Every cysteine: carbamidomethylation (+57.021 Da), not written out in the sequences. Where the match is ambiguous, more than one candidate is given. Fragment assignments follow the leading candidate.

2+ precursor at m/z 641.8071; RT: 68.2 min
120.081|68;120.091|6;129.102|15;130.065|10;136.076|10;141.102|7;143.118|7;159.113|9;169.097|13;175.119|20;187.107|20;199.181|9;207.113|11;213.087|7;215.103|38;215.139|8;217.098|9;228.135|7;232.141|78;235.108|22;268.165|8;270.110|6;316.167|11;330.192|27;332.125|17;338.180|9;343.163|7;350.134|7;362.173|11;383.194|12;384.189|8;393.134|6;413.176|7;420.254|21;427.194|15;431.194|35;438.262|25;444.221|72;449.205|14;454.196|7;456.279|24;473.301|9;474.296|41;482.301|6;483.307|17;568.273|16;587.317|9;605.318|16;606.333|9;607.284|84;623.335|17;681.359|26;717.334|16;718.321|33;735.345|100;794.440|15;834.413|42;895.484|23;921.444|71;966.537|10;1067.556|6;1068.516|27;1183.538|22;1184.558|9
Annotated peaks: 120.081 immonium F, 136.076 immonium Y, 175.119 y1, 187.107 a2, 207.113 int(FS-CO), 213.087 int(PD), 215.103 b2, 217.098 int(FS-H2O), 228.135 int(VQ), 232.141 y2, 235.108 int(FS), 270.110 int(PDG), 332.125 int(DFS-H2O), 350.134 int(DFS), 362.173 b3, 427.194 y4-NH3, 431.194 b4-H2O, 444.221 y4, 449.205 b4, 607.284 y5, 717.334 y6-H2O, 718.321 y6-NH3, 735.345 y6, 834.413 y7, 921.444 y8, 1068.516 y9, 1183.538 y10
Rank 1: VDFSVQYPDGR
Confidence in the match: almost certain, 99%
Other possibilities: none
Mods: none
Calculated mass: 1281.5990 Da
Precursor error: +0.5 ppm
Matched intensity: 64%
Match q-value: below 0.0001
From protein: Mycolipanoate synthase (msl3, A0A089QRB9)
Residues: 855-865
Taxon: Mycobacterium tuberculosis
Order not fixed by the main ion series: P8-D9

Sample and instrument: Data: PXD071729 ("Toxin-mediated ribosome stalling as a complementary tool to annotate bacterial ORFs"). Sample species: Mycobacterium tuberculosis H37Rv. Digestion was done with trypsin. Instrument of acquisition: Orbitrap Eclipse.